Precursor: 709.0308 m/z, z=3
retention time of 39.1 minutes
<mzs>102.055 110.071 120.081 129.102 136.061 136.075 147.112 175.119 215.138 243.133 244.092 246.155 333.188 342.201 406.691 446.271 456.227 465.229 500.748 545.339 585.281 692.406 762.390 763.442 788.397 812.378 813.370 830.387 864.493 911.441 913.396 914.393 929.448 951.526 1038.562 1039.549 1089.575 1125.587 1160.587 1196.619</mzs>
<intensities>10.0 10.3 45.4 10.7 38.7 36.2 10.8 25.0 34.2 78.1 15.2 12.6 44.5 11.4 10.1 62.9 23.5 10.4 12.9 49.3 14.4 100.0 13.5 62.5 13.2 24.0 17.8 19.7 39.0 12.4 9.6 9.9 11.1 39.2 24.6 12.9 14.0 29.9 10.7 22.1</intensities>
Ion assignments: 175.119 is y1, 246.155 is y2, 333.188 is y3, 446.271 is y4, 545.339 is y5, 692.406 is y6, 763.442 is y7, 864.493 is y8, 951.526 is y9, 1038.562 is y10, 1125.587 is y11, 1196.619 is y12, 243.133 is b2, 342.201 is b3, 585.281 is b5, 830.387 is b8, 929.448 is b9, 762.390 is y16-17(2+), 812.378 is b8-18, 813.370 is b8-17, 911.441 is b9-18, 215.138 is a2, 244.092 is int NE, 102.055 is immonium E, 120.081 is immonium F
First choice: IEVNESGTVASSSTAFVISAR
ID confidence: 99%
Modified residues: none | Chemical formula: C90H149N25O34 | Theoretical neutral mass: 2124.0699 Da | Share of listed intensity explained: 78%

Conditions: Cleaved with trypsin. Mass spectrometer: Q Exactive.